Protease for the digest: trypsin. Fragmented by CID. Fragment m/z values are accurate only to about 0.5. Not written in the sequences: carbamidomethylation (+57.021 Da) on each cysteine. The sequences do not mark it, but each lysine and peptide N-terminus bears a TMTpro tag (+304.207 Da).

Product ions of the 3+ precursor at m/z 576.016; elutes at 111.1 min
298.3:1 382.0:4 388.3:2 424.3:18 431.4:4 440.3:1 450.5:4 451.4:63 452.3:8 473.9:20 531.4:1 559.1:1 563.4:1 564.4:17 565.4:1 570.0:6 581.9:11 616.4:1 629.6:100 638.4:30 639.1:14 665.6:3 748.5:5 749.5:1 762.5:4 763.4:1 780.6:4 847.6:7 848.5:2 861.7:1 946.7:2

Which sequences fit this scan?
1. GSLADVVDTLK - 99%

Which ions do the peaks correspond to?
451.4  y1 +K
564.4  y2 +L
665.6  y3 +T
780.6  y4 +D
748.5  b5
847.6  b6 +V
424.3  b6(2+)
946.7  b7 +V
473.9  b7(2+)
581.9  b9(2+) +DT
638.4  b10(2+) +L
762.5  y4-18
629.6  b10-18(2+)
452.3  y1 13C
565.4  y2 13C
749.5  b5 13C
763.4  y4-18 13C
848.5  b6 13C

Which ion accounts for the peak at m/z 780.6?
m/z 780.6, ion y4, the last 4 residues (DTLK), charge 1+.

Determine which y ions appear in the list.
y1, y2, y3 and y4.